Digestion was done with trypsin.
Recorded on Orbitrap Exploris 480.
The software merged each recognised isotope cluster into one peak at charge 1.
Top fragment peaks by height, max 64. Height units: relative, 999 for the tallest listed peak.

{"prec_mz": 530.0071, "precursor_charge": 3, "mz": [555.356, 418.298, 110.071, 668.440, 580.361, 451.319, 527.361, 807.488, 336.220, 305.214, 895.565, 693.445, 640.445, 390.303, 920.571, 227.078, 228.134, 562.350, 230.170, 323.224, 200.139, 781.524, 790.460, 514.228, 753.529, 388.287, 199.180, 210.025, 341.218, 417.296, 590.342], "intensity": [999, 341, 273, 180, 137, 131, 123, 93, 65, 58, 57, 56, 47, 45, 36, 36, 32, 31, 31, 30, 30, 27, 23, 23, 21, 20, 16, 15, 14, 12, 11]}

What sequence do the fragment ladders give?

The precursor sits at m/z 530.0071 with charge 3+, so the neutral mass is 1586.999 Da.

Beginning at water plus a proton (19.018), read the y ions from the C-terminus:
y1 451.319: +432.301 = K(+304.21)
y2 580.361: +129.042 = E
y3 693.445: +113.084 = L/I
y4 807.488: +114.043 = N
y5 920.571: +113.083 = L/I
From the end of the y ladder to the whole peptide (MH+): 667.44 = a gap of unknown composition

With a proton (1.007) as the starting point, the b ladder from the N-terminus reads:
b1 418.298: +417.291 = L/I with the terminal +304.21
b2 555.356: +137.058 = H
b3 668.440: +113.084 = L/I
b4 781.524: +113.084 = L/I
b5 895.565: +114.041 = N
From the last b ion up to MH+ less water: 674.43 = a gap of unknown composition

The matched peptide reads [TMTpro]-IHIINLEK[TMTpro] and has a calculated mass of 1587.001 Da. Caveat: nothing in these steps tells L from I.

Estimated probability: 0.99
Identified fragments:
m/z 110.07: imm H
m/z 200.14: int. IN-CO
m/z 228.13: int. IN
m/z 305.21: intact tag
m/z 341.22: int. IIN
m/z 390.30: a1
m/z 418.30: b1
m/z 451.32: y1
m/z 527.36: a2
m/z 555.36: b2
m/z 562.35: y2-H2O
m/z 580.36: y2
m/z 640.45: a3
m/z 668.44: b3
m/z 693.45: y3
m/z 753.53: a4
m/z 781.52: b4
m/z 790.46: y4-NH3
m/z 807.49: y4
m/z 895.57: b5
m/z 920.57: y5